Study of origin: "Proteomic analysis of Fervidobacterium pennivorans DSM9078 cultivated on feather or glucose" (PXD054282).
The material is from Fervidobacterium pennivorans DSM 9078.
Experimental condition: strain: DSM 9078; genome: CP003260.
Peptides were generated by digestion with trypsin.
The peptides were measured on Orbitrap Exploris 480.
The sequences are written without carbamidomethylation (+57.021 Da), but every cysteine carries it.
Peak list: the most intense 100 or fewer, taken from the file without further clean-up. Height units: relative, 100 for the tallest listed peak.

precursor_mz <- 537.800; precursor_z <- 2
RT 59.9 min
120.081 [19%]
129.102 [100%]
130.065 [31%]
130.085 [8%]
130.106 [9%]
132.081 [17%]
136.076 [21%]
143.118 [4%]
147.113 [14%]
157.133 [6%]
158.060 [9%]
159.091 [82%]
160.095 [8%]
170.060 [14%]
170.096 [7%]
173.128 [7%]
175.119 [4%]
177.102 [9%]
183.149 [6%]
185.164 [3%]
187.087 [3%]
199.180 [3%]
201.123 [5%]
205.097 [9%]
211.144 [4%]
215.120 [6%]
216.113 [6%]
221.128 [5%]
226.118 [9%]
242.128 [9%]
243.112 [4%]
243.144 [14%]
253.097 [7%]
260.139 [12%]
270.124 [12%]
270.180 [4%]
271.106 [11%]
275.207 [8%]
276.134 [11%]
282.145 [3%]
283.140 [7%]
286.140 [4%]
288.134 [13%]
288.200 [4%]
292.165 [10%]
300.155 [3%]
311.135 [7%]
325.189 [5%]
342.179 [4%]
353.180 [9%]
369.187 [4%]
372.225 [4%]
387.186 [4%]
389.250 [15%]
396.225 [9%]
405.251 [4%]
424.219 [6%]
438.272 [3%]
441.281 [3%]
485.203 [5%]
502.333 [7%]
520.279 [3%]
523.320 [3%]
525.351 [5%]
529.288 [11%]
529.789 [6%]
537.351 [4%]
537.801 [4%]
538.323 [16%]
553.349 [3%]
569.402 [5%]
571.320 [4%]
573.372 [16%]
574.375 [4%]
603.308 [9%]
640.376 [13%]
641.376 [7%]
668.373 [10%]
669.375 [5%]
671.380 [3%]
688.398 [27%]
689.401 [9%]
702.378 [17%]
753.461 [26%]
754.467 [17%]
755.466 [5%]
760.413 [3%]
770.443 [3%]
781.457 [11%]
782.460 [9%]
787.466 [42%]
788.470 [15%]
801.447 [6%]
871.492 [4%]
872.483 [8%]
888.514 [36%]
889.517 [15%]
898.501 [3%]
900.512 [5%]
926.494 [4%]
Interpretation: WTVDAINKK (confident, 99%)
Calculated mass: 1073.5869 Da; Explained intensity: 47%; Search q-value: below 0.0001; Protein match: ABC-type dipeptide transport system, periplasmic component (Ferpe_1837, H9UEE5); Termini: one end was not made by the enzyme; Order not fixed by the main ion series: none
Ions assigned:
129.102	y_1-H2O
159.091	Imm-W
787.466	y_7
888.514	y_8
688.398	y_6
573.372	y_5
889.517	y_8 isotope
389.250	y_3
788.470	y_7 isotope
147.113	y_1
288.134	b_2
270.124	b_2-H2O
260.139	a_2
529.288	precursor-NH3 2+
689.401	y_6 isotope
130.106	y_1-H2O isotope
275.207	y_2
130.085	y_1-NH3
160.095	Imm-W isotope
502.333	y_4
529.789	precursor-NH3 2+ isotope
372.225	y_3-NH3
286.140	internal VDA
387.186	internal TVDA
574.375	y_5 isotope
537.801	precursor 2+
871.492	y_8-NH3
770.443	y_7-NH3
300.155	internal DAI